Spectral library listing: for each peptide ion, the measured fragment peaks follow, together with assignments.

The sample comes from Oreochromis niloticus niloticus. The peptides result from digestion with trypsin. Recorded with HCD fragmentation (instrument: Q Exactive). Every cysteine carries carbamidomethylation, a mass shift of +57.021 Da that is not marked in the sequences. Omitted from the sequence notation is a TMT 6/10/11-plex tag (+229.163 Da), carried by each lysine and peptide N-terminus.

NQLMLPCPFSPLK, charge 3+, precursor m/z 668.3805
101.071 9 Q immonium
102.055 7
104.053 16 M immonium
110.071 34
115.087 28
120.081 49 F immonium
133.043 10 C(cam) immonium
136.076 22
159.092 12
167.081 7
173.149 7
175.119 13
183.149 10 int LP-CO
211.144 6 int LP
217.133 27 int PF-CO
230.095 31 int PC-CO
230.170 100 whole tag
235.108 6 int FS
245.128 13 int PF
248.181 23
258.090 31 int PC
293.710 10 y3 2+
315.260 6
329.238 8
332.160 13 int PFS
343.254 11
344.213 7 b1
345.197 18
349.244 7
376.275 69 y1
377.239 16
430.285 7
433.297 12
444.277 5 a2
447.312 5
458.281 23
472.272 30 b2
475.343 5
476.308 9
477.324 6
489.360 17 y2
504.334 10
511.342 5
555.334 30
557.362 6 a3
585.356 43 b3
586.413 63 y3
607.347 9
617.419 7
640.424 22
673.445 29 y4
688.402 6 a4
716.396 70 b4
720.431 7
730.503 6
801.484 6 a5
820.513 7 y5
829.480 42 b5
833.514 6
861.539 6
917.565 25 y6
1086.560 7 b7
1181.729 7
1182.724 10
Confidence: confident

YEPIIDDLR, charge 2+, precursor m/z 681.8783
102.055 3 E immonium
110.072 3
112.087 2 R-NH3 immonium
113.071 1
115.087 2
116.071 3
136.076 2 Y immonium
156.113 4
157.109 1 y1-H2O
158.093 6 y1-NH3
159.092 4
173.150 2
175.119 26 y1
175.156 1
183.150 4 int PI-CO
186.153 2
188.160 2
201.124 3 int ID-CO
211.144 4 int PI
212.103 1
229.119 2 int ID
230.171 23 whole tag
248.181 2
253.166 1
270.193 1 y2-H2O
271.177 7 y2-NH3
288.204 100 y2
344.146 3 int IDD
365.239 6 a1
376.277 1
386.204 1 y3-NH3
387.194 1
393.234 13 b1
403.231 12 y3
439.256 2 int PIID
462.268 3
488.717 1
494.282 7 a2
502.212 1
502.715 2
521.274 1
522.277 27 b2
554.284 2 int PIIDD
619.330 4 b3
631.345 1 y5
704.419 4 a4
705.369 2
732.415 11 b4
792.401 9
841.480 12 y7
845.499 3 b5
905.485 1
960.526 7 b6
970.523 3 y8
1021.430 2
1022.433 3
1023.431 3
1075.553 22 b7
1133.585 2
1134.603 1
1188.613 1
1204.625 1
1205.624 8
1207.633 8
Confidence: confident

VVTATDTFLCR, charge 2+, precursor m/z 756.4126
101.071 10
102.056 9
104.053 4
110.072 34
112.087 8 R-NH3 immonium
120.081 19 F immonium
133.043 7 C(cam) immonium
136.076 17
157.097 5
158.093 5 y1-NH3
167.082 6
173.150 5
175.119 27 y1
176.160 9
185.093 6
186.153 4
188.160 8
195.077 5
229.167 5
230.171 100 whole tag
248.181 22
273.212 4
279.135 74
301.208 7
301.244 15 a1
318.124 8 y2-NH3
319.173 4
329.239 24 b1
343.255 6
361.212 5
366.166 6
376.277 31
400.276 11
400.313 4 a2
428.308 9 b2
473.258 6
475.345 4
476.238 9
489.361 6
499.346 15
529.355 6 b3
598.414 9
600.393 5 b4
602.300 15
648.325 7
667.435 9
685.447 19
696.352 24 y5
715.383 5
717.935 4
719.360 5
734.391 4
734.896 5
738.469 8
816.466 12 b6
833.402 4
843.441 4
917.511 4 b7
948.431 27
1048.494 6
1084.512 8 y9
1183.584 11 y10
1336.658 4
1353.686 25
Confidence: confident

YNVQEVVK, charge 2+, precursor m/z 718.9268
101.071 7 Q immonium
102.055 2 E immonium
110.071 29
112.087 3
115.087 2
116.071 2
120.081 7
133.043 4
136.076 11 Y immonium
157.097 3
158.093 5
167.081 4
173.150 5
175.119 14
175.156 4
176.160 5
185.092 4
186.153 5
188.160 8
229.167 4
230.170 100 whole tag
248.180 61
287.191 2
289.208 6
305.182 2
317.201 7
365.240 5 a1
376.275 34 y1
393.233 12 b1
426.777 4
473.329 11
475.344 11 y2
476.312 12
479.282 4 a2
503.282 5
507.277 13 b2
532.852 11
534.346 2
574.413 7 y3
578.350 6 a3
598.373 6
602.351 5
606.346 7 b3
609.358 2
633.891 8
703.457 5 y4
704.384 5
710.417 5 precursor-NH3 2+
734.405 6 b4
777.914 3
831.513 6 y5
837.391 3
863.446 11 b5
930.582 4 y6
962.514 7 b6
1044.621 5 y7
1061.581 4 b7
1207.686 2
1278.719 5
1279.736 11
1281.606 3
1281.742 10
1283.605 5
1284.608 5
Confidence: confident